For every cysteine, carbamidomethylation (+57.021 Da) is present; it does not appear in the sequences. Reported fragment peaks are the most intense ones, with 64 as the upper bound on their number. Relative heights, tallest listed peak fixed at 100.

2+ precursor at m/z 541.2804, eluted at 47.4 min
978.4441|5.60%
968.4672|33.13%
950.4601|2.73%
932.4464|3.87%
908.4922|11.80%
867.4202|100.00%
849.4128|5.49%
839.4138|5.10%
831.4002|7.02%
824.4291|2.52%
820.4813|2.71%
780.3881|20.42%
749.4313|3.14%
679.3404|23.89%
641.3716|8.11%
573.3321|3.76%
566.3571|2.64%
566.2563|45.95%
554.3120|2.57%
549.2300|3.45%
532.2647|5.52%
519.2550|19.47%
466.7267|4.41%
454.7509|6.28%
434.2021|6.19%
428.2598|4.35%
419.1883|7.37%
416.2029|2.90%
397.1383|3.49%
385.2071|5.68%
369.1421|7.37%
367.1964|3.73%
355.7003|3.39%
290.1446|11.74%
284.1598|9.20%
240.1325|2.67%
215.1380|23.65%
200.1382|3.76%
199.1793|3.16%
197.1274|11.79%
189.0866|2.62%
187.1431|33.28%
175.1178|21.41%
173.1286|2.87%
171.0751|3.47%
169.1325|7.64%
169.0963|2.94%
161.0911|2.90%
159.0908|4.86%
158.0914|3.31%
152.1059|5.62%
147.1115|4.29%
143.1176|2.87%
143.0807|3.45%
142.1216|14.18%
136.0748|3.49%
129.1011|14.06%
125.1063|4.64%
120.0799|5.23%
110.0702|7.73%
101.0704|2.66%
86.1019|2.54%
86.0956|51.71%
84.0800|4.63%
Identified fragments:
y_1 +R 175.1178
y_2 +D 290.1446
y_3 +E 419.1883
y_4 +F 566.2563
y_5 +I 679.3404
y_6 +T 780.3881
y_7 +S 867.4202
y_8 +T 968.4672
b_2 +LT 215.1380
y_1-NH3 158.0914
y_4-NH3 549.2300
y_7-H2O 849.4128
y_8-H2O 950.4601
b_2-H2O 197.1274
b_3-H2O 284.1598
b_4-H2O 385.2071
a_2 187.1431
internal-TS-CO 161.0911
internal-TS-H2O 171.0751
internal-TS 189.0866
imm(L/I) 86.0956
imm(F) 120.0799
Peptide: LTSTIFEDR (99%)
Mods: none
Molecular formula: C47H76N12O17
Bond coverage: 8 of 8
Protein match: Transcription factor/nuclear export subunit 2 (TGME49_270930, S8F4P7)
Taxon: Toxoplasma gondii
Precursor neutral mass: 1080.546 Da
Order taken from the database: none

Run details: Organism(s): Toxoplasma gondii ME49. Recorded for this sample: strain: ME49; extract: in-gel tryptic digest. The digestion used trypsin. Recorded on Orbitrap Eclipse.